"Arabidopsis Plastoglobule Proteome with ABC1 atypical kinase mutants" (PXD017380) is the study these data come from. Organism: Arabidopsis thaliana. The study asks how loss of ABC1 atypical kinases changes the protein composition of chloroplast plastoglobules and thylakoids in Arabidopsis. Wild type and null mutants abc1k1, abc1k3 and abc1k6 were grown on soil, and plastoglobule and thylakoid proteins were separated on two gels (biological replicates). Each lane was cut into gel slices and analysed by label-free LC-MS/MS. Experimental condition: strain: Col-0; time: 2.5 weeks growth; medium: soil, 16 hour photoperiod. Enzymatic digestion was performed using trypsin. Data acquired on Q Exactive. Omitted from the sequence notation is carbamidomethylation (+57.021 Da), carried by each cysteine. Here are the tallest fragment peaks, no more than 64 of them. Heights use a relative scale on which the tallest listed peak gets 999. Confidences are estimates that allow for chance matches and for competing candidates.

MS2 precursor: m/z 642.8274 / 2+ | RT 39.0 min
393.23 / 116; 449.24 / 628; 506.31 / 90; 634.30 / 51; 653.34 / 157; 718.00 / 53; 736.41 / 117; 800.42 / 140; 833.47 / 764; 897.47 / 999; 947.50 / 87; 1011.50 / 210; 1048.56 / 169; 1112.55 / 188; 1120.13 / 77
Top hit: TATNPFM[+15.9949]LAFR
Reliability: 0.99
Mods: oxidation on M7
Molecular formula: C58H89N15O16S
Precursor error: +5.4 ppm
Stretches of unproven order: T1-A2, A9-R11
Ion assignments:
ion	m/z
y3 +AFR	393.23
y4 +L	506.31
y5 +M[+15.9949]	653.34
y6 +F	800.42
y7 +P	897.47
y7²⁺	449.24
y8 +N	1011.50
y9 +T	1112.55
y6-CH4SO	736.41
y7-CH4SO	833.47
y9-CH4SO	1048.56